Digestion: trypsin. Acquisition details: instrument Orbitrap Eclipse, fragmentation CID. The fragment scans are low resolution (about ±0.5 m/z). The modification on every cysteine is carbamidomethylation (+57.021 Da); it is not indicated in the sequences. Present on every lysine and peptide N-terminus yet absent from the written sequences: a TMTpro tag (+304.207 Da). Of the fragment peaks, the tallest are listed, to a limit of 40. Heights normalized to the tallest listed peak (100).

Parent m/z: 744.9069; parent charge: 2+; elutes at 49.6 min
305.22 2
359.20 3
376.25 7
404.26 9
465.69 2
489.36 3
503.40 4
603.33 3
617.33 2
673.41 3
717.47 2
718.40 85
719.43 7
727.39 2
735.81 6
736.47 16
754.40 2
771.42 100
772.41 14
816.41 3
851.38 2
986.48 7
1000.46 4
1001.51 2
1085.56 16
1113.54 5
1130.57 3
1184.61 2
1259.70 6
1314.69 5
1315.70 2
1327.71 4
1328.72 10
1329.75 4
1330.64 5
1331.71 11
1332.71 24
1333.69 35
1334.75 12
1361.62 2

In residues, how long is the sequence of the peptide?
Its length is 11 residues.

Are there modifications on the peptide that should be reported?
None to report.

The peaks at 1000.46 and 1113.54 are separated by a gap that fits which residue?
The step is 113.08; leucine or isoleucine (L/I) has residue mass 113.08 and matches it.

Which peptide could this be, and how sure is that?
#1 ALNDPNSANLR | 98%

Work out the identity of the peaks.
771.42 -> y7; 1000.46 -> y9; 1113.54 -> y10; 376.25 -> b1; 489.36 -> b2; 603.33 -> b3; 718.40 -> b4; 1314.69 -> b10; 754.40 -> y7-NH3; 1184.61 -> b9-NH3; 735.81 -> precursor-H2O 2+; 719.43 -> b4 iso1; 772.41 -> y7 iso1; 1001.51 -> y9 iso1; 1315.70 -> b10 iso1

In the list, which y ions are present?
y7, y9 and y10.